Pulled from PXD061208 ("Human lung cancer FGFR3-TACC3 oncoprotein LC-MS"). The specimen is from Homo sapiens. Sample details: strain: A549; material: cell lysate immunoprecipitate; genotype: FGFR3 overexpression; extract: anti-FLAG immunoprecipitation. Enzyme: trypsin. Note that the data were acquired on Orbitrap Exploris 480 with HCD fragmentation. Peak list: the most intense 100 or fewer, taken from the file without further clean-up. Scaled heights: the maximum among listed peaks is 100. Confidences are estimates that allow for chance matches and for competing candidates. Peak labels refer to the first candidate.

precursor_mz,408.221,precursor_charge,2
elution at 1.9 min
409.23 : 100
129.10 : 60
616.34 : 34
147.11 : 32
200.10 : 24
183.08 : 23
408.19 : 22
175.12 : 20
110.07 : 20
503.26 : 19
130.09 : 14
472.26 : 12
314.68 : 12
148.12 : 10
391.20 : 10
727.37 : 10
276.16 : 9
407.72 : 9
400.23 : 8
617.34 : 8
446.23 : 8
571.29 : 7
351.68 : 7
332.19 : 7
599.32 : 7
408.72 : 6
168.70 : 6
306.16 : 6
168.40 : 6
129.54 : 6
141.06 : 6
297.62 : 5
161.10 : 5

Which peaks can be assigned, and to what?
* 147.11 = y1
* 332.19 = y3
* 446.23 = y4
* 503.26 = y5
* 616.34 = y6
* 200.10 = b2
* 129.10 = y1-18
* 130.09 = y1-17
* 599.32 = y6-17
* 727.37 = y7-17
* 183.08 = b2-17
* 617.34 = y6 M+1

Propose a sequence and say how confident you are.
AQLGNGQK [0.99]

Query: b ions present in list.
b2.

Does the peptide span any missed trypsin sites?
No, none.